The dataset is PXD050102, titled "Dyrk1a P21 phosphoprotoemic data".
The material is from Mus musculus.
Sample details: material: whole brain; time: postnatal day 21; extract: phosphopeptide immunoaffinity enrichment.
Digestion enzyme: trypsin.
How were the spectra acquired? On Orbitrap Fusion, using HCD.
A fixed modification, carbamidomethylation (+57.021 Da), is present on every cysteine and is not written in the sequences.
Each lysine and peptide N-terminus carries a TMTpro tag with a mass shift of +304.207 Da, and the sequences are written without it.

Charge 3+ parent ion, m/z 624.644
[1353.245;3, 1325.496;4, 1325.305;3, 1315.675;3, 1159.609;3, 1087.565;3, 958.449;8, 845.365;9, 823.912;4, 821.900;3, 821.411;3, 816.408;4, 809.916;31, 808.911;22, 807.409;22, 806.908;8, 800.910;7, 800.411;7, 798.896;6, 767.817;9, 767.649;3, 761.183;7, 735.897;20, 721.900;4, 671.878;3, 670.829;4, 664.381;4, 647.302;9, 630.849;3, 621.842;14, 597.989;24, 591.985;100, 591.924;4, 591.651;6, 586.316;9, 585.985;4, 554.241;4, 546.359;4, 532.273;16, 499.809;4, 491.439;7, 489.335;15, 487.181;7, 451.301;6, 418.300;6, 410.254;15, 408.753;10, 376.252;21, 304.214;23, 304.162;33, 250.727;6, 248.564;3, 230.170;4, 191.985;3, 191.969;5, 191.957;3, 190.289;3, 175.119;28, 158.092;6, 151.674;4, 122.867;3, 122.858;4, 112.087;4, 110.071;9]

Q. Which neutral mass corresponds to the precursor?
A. The m/z less the proton mass (1.00728), all multiplied by 3, is 1870.910 Da.

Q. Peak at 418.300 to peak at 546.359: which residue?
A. The two peaks differ by 128.059; this matches glutamine (Q), residue mass 128.059.

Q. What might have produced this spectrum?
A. {"LQNRIS(+79.97)EDVEER": "99%"}

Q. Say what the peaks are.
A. 112.087 [imm. R-NH3], 158.092 [y1-NH3], 175.119 [y1], 304.162 [y2], 408.753 [b4²⁺], 418.300 [b1], 499.809 [b6-H3PO4²⁺], 532.273 [y4], 546.359 [b2], 591.985 [precursor-H3PO4³⁺], 621.842 [b8-H3PO4²⁺], 647.302 [y5], 670.829 [b8²⁺], 735.897 [b10-H3PO4²⁺], 800.411 [b11-H3PO4²⁺], 800.910 [b11-H3PO4²⁺ isotope], 845.365 [y7-H3PO4], 958.449 [y8-H3PO4]

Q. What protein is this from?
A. Microfibrillar-associated protein 1A (Mfap1a, C0HKD8), residues 89 to 100.

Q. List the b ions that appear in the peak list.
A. b1, b2, b4 and b8.

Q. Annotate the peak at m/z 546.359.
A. What appears at m/z 546.359 is b2, namely the first 2 residues (LQ), charge 1+.

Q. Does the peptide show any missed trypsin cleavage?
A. Cleavage was missed after R4, for a total of 1.